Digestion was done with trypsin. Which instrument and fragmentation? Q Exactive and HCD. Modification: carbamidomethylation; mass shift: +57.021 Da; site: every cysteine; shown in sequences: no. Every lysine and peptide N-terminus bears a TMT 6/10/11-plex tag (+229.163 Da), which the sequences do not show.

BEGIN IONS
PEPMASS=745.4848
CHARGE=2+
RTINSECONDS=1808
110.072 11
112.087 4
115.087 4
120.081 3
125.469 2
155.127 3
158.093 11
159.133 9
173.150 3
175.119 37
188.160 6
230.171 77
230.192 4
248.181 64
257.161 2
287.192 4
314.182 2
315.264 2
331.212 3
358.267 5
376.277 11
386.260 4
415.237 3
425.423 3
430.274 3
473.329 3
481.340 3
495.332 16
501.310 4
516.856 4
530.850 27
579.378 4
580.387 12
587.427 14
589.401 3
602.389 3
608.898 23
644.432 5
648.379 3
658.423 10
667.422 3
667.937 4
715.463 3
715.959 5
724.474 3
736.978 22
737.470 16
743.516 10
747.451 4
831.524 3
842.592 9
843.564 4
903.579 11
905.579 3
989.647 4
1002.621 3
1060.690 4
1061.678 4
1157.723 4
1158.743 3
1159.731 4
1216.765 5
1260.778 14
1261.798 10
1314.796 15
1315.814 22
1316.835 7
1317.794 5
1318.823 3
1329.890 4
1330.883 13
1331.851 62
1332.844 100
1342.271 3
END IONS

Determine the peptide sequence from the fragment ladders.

The precursor appears at m/z 745.4848 with charge 2+; its neutral mass is 1488.955 Da.

The y ions, taken from the C-terminus, build up from water plus a proton (19.018):
y1 175.119: +156.101 = R
y(n) 331.212: +156.093 = possibly R, or G + V
y(n) 430.274: +99.062 = V
y(n) 501.310: +71.036 = A
y(n) 648.379: +147.069 = F
y(n) 747.451: +99.072 = V
Difference between MH+ and the last y ion: 742.51 = possibly K(+229.16) + R, after taking off the terminal +229.16

Take a proton (1.007) as the start and read the b series from the N-terminus:
b1 287.192: +286.185 = G with the terminal +229.16
b2 386.260: +99.068 = V
b3 743.516: +357.256 = K(+229.16)
b4 842.592: +99.076 = V
b5 989.647: +147.055 = F
b6 1060.690: +71.043 = A
b8 1216.765: +156.075 = possibly G + V
Whole peptide (MH+, less water) minus the last b ion: 255.19 = possibly R + V

Across the two ladders, b 1216.765 to the complement of y 331.212: 57.01 = G
Across the two ladders, b 1216.765 to the complement of y 175.119: 99.09 = V

The peptide comes out as GVKVFAVGVR, calculated mass 1488.955 Da.

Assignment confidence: confident, 99%
Explained peaks: 175.119 = y1; 331.212 = y3; 430.274 = y4; 501.310 = y5; 648.379 = y6; 747.451 = y7; 602.389 = y9++; 287.192 = b1; 386.260 = b2; 743.516 = b3; 842.592 = b4; 989.647 = b5; 495.332 = b5++; 1060.690 = b6; 530.850 = b6++; 580.387 = b7++; 1216.765 = b8; 608.898 = b8++; 658.423 = b9++; 158.093 = y1-NH3; 257.161 = y2-NH3; 314.182 = y3-NH3; 358.267 = a2; 736.978 = precursor-NH3++; 112.087 = imm. R-NH3; 120.081 = imm. F; 230.171 = cleaved tag